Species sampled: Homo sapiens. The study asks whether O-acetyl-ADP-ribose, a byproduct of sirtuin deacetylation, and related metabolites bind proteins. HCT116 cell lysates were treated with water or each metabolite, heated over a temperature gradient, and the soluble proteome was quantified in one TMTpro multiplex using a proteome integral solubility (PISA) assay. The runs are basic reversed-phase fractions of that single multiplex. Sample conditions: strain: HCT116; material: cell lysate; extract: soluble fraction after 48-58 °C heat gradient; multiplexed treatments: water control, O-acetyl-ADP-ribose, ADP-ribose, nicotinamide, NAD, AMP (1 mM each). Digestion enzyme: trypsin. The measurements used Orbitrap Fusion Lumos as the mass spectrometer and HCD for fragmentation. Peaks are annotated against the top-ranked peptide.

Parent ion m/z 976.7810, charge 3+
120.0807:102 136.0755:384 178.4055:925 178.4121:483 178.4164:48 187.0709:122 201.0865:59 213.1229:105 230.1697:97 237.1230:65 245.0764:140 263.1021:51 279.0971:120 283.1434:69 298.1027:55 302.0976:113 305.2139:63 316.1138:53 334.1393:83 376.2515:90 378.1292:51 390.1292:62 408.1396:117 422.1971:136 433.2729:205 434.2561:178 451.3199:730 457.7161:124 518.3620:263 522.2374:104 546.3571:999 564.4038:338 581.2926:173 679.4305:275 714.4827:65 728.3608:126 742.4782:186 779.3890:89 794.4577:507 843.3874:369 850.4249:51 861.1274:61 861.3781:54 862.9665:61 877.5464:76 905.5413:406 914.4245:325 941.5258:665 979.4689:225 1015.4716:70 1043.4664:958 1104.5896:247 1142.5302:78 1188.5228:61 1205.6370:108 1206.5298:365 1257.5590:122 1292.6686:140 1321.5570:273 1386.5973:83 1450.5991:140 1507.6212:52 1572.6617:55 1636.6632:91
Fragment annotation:
| m/z | ion |
|---|---|
| 451.3199 | y1 |
| 564.4038 | y2 |
| 679.4305 | y3 |
| 794.4577 | y4 |
| 941.5258 | y5 |
| 1104.5896 | y6 |
| 1205.6370 | y7 |
| 1292.6686 | y8 |
| 434.2561 | b1 |
| 581.2926 | b2 |
| 728.3608 | b3 |
| 843.3874 | b4 |
| 914.4245 | b5 |
| 1043.4664 | b6 |
| 1206.5298 | b7 |
| 1321.5570 | b8 |
| 1450.5991 | b9 |
| 1507.6212 | b10 |
| 1636.6632 | b11 |
| 779.3890 | b4-CH4SO |
| 850.4249 | b5-CH4SO |
| 979.4689 | b6-CH4SO |
| 1142.5302 | b7-CH4SO |
| 1188.5228 | b7-H2O |
| 1257.5590 | b8-CH4SO |
| 1386.5973 | b9-CH4SO |
| 1572.6617 | b11-CH4SO |
| 1015.4716 | a6 |
| 187.0709 | internal DA |
| 201.0865 | internal AE |
| 245.0764 | internal DE |
| 263.1021 | internal FD |
| 279.0971 | internal YD |
| 298.1027 | internal DAE-H2O |
| 302.0976 | internal DEG |
| 316.1138 | internal DAE |
| 334.1393 | internal FDA |
| 378.1292 | internal FDD |
| 390.1292 | internal EYD-H2O |
| 408.1396 | internal EYD |
| 120.0807 | imm(F) |
| 136.0755 | imm(Y) |
| 305.2139 | intact tag |
Interpretation: (+304.21)-EM(+15.99)FDAEYDEGESTYFDDLK(+304.21)
Confidence: 0.99
Next best: nothing close
Modified residues: a TMTpro tag on the N-terminus, oxidation on M2 and a TMTpro tag on K19
Molecular formula: C117[13C]14H188N22[15N]4O47S
Calculated mass: 2927.3192 Da
Precursor error: +0.7 ppm
Intensity explained: 65%
Backbone bonds with an ion: 18 of 18
Protein: Ribosome biogenesis protein BMS1 homolog (BMS1, Q14692)
Location: 834-852
Organism: Homo sapiens